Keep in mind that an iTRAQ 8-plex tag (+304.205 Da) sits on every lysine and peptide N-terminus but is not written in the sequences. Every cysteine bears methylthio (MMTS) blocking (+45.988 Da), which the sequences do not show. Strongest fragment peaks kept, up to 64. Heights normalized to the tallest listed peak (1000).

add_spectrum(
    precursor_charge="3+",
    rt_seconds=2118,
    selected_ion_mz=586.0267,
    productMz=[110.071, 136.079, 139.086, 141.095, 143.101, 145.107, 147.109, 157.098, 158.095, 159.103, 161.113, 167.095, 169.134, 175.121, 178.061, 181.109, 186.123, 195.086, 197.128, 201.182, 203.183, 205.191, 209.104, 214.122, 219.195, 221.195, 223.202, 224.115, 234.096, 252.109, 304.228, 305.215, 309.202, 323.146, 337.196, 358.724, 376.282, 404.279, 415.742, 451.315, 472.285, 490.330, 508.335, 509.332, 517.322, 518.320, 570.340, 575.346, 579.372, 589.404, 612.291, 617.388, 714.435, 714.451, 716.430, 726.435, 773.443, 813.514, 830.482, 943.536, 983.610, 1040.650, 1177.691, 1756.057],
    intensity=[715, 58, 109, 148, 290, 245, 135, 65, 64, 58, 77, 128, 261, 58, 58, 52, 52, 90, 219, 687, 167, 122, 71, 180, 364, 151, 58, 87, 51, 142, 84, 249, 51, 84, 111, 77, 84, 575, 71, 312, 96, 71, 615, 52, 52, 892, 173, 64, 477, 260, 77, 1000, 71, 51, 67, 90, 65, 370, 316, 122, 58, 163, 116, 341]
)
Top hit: VNVPVIGGHAGK, probability 99%
Modifications: only the fixed ones; Molecular formula: C65[13C]14H134N22[15N]2O20; Bond coverage: 11 of 11; Species: Homo sapiens
Fragment matches: 110.071 imm H | 169.134 internal VP-CO | 181.109 internal HA-CO | 195.086 internal GH | 197.128 internal VP | 209.104 internal HA | 252.109 internal GGH | 323.146 internal GGHA | 358.724 y4 2+ | 376.282 a1 | 404.279 b1 | 415.742 y6 2+ | 451.315 y1 | 472.285 y7 2+ | 490.330 a2 | 508.335 y2 | 518.320 b2 | 570.340 y9 2+ | 579.372 y3 | 589.404 a3 | 617.388 b3 | 714.451 b4 | 716.430 y4 | 773.443 y5 | 813.514 b5 | 830.482 y6 | 983.610 b7 | 1040.650 b8 | 1177.691 b9 | 1756.057 precursor

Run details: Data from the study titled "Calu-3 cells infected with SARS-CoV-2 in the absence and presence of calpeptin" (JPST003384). The biological material was derived from Homo sapiens. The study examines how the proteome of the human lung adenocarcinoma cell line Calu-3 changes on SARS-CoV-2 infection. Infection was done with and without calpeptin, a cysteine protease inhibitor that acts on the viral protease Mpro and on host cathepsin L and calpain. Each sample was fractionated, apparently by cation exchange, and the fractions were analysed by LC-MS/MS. The sample: strain: Calu-3; material: cells. Cleavage enzyme: trypsin. For these measurements the instrument was TripleTOF 5600.